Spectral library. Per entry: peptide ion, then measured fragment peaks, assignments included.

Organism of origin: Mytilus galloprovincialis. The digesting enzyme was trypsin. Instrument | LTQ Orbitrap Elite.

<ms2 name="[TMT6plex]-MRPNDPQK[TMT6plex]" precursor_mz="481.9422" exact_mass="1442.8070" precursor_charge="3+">
<mass_to_charge>110.0711 115.0864 167.0813 173.1496 186.1527 212.1029 226.1187 230.1700 248.1808 251.2474 253.2543 255.2484 255.2607 257.2551 259.1593 259.2621 259.2740 261.2686 301.1967 310.1029 312.6719 327.1298 333.2162 350.7097 361.2108 364.7057 367.2296 376.2758 378.2376 431.7745 446.2723 466.2052 472.2891 475.2904 487.3069 500.2851 504.3340 517.3111 583.3734 597.3351 601.3865 614.3208 616.3304 683.3839 685.3082 686.3090 688.3142 711.3818 712.3746 728.4011 745.4329 771.4421 806.4987 809.3803 826.4073 843.4343 927.4977 1086.5497 1129.5430 1133.5817 1135.5754 1214.6425 1286.6887 1288.6963</mass_to_charge>
<int>6 4 4 5 4 8 6 74 7 88 93 100 73 59 6 47 52 62 4 7 4 9 6 6 16 5 5 47 7 4 7 5 10 10 20 57 28 6 4 7 91 7 6 5 9 23 20 10 4 5 5 85 6 5 26 99 4 8 7 8 7 4 15 27</int>
<assignment>"" "" "" "" "" "" "" "whole tag" "" "" "" "" "" "" "b2++" "" "" "" "y3++" "" "" "int(PND)" "a1" "" "b1" "b4++" "" "y1" "" "" "" "" "" "" "y2-NH3" "b2-NH3" "y2" "b2" "y3-H2O" "b3-NH3" "y3" "" "" "" "" "" "" "b4-NH3" "" "b4" "" "" "" "" "b5-NH3" "b5" "" "" "" "" "" "" "" ""</assignment>
</ms2>
Match confidence: firm, 99%

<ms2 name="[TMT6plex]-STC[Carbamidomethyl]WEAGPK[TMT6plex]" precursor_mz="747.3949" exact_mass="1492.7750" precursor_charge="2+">
<mass_to_charge>132.1415 159.0917 173.1499 175.1562 186.1530 188.1596 199.1806 229.1667 230.1700 248.1803 253.2415 253.2543 255.2483 255.2606 257.2551 259.2620 259.2740 261.2685 262.0858 289.2072 315.2026 317.2024 317.2588 319.1227 330.2698 351.3117 365.2375 372.2232 375.2344 376.2761 390.2546 418.2502 433.2965 446.2704 473.3282 476.1589 487.2714 520.3292 530.3501 534.2529 550.2852 560.2690 578.2804 601.3868 631.3912 633.4128 712.4191 728.4808 730.4300 736.3652 764.3579 802.3838 865.4064 893.4019 916.5082 936.4345 964.4393 1021.4586 1264.6060 1335.6533 1336.6498 1338.6665 1340.6387 1493.7924</mass_to_charge>
<int>2 4 5 3 6 6 2 2 72 2 52 57 100 85 44 43 60 91 3 9 1 16 1 3 2 4 1 2 2 11 5 7 6 1 20 1 2 17 21 2 14 2 18 18 2 6 2 2 9 13 10 1 12 23 4 3 11 9 3 3 10 9 2 6</int>
<assignment>"" "imm W" "" "" "" "" "" "" "whole tag" "" "" "" "" "" "" "" "" "" "" "a1" "" "b1" "" "" "" "" "" "" "" "y1" "a2" "b2" "" "" "y2" "int(C[Carbamidomethyl]WE)" "" "" "y3" "" "a3" "b3-H2O" "b3" "y4" "" "" "y5-H2O" "" "y5" "a4" "b4" "" "a5" "b5" "y6" "" "b6" "b7" "" "" "" "" "" ""</assignment>
</ms2>
Match confidence: firm, 99%

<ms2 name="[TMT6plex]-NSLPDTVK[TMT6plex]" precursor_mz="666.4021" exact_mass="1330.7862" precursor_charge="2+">
<mass_to_charge>132.1417 136.0757 156.1232 171.1125 173.1497 175.1189 175.1566 186.1528 188.1594 213.0872 229.1671 230.1702 247.1971 248.1811 251.2477 253.2540 255.2486 255.2610 257.2555 259.2617 259.2744 261.2682 309.2446 314.1345 316.2188 330.2710 344.2128 351.3111 353.2235 359.2125 365.2387 376.2758 393.2348 401.2325 403.2507 413.2339 431.2447 475.3433 499.3047 514.3145 516.3340 544.3287 576.3915 586.3594 635.3575 661.4081 691.4124 756.4096 764.4015 770.4586 787.4626 788.4714 857.4525 869.4929 925.6057 967.3756 1005.8807 1080.5665 1100.5583 1169.4238 1172.5931 1177.6573 1258.0876 1274.9731</mass_to_charge>
<int>2 4 2 2 4 6 4 6 9 3 3 88 2 3 84 98 89 67 95 86 79 100 3 5 6 2 19 4 2 2 3 20 7 2 16 3 34 6 3 3 15 16 13 2 4 8 4 10 3 3 2 35 2 2 3 2 2 2 2 2 2 7 3 2</int>
<assignment>"" "" "" "" "" "" "" "" "" "" "" "whole tag" "" "" "" "" "" "" "" "" "" "" "" "" "a1" "" "b1" "" "" "" "" "y1" "" "" "a2" "b2-H2O" "b2" "y2" "" "" "a3" "b3" "y3" "" "" "" "y4" "b5" "" "y5-H2O" "" "y5" "b6" "" "" "" "" "" "" "" "" "" "" ""</assignment>
</ms2>
Match confidence: firm, 99%